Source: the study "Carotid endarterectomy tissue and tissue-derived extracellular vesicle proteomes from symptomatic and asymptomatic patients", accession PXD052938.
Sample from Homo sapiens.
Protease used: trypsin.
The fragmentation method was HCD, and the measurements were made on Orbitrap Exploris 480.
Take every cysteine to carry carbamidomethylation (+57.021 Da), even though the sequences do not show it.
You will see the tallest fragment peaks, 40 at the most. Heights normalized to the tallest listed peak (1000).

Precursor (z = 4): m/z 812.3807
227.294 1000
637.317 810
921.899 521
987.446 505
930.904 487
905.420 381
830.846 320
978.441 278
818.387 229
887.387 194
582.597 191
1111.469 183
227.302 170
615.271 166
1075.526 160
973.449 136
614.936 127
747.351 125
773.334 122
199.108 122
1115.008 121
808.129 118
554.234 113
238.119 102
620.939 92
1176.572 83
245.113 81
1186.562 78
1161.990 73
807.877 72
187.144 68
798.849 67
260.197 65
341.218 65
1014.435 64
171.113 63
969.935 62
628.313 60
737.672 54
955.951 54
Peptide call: P[Oxidation]SREESSSGSSHAVMDISLPTGISANEEDLK (confidence 0.85) / something unlisted (confidence 0.15)
Molecular formula: C132H216N38O55S | Calculated mass: 3245.4994 Da | Precursor error: -1.8 ppm | Source protein: Complement C5 (C5, P01031) | Location: 1410-1440 | Neutral mass: 3245.494 Da
Fragment annotation: 637.317 -> y12^2+ | 921.899 -> b18-18^2+ | 987.446 -> b19^2+ | 930.904 -> b18^2+ | 905.420 -> y8 | 830.846 -> b16^2+ | 978.441 -> b19-18^2+ | 818.387 -> y7 | 887.387 -> b17^2+ | 615.271 -> b5 | 1075.526 -> y10 | 747.351 -> y6 | 773.334 -> b15^2+ | 199.108 -> int PT | 1115.008 -> b22^2+ | 808.129 -> precursor-17^4+ | 554.234 -> b11^2+ | 620.939 -> b18^3+ | 1176.572 -> y11 | 807.877 -> precursor-18^4+ | 260.197 -> y2 | 171.113 -> int AV | 628.313 -> y12-18^2+